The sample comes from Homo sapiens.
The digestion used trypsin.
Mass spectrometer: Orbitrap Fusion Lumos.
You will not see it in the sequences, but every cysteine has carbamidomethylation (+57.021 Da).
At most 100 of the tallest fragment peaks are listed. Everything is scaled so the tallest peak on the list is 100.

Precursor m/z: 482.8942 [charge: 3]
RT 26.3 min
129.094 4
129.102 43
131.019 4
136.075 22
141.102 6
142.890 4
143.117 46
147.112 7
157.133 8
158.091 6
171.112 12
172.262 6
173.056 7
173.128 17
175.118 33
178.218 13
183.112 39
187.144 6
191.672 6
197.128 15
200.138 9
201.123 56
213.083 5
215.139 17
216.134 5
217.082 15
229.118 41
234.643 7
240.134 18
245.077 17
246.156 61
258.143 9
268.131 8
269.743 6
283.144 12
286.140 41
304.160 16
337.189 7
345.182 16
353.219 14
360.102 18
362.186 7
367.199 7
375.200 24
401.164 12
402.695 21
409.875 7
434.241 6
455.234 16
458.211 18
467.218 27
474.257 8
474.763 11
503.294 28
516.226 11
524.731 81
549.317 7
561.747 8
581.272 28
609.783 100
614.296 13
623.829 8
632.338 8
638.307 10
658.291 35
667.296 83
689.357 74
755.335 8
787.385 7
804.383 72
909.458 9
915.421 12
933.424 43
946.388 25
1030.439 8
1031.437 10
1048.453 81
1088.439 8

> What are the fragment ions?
{"609.78": "y11++", "667.30": "y12++", "1048.45": "y9", "524.73": "y9++", "689.36": "y6", "804.38": "y7", "246.16": "y2", "201.12": "a2", "143.12": "int(GL-CO)", "933.42": "y8", "286.14": "b3", "229.12": "b2", "658.29": "y12-H2O++", "175.12": "y1", "581.27": "y10++", "503.29": "y4", "467.22": "y8++", "375.20": "y3", "402.70": "y7++", "458.21": "y8-H2O++", "360.10": "int(DED)", "245.08": "int(DE)", "345.18": "y6++", "217.08": "int(DE-CO)", "401.16": "int(DGLD)", "915.42": "y8-H2O", "171.11": "int(GL)", "1031.44": "y9-H2O isotope", "258.14": "a3", "1030.44": "y9-H2O", "632.34": "y5", "268.13": "b3-H2O", "173.06": "int(DG)", "158.09": "y1-NH3"}

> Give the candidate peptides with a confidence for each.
{"LDGLDEDGEKEAR": "firm, 99%"}

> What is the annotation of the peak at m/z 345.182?
m/z 345.182 is due to y6++, that is, the last 6 residues (GEKEAR), charge 2+.

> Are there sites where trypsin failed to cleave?
Uncut after K10; total 1.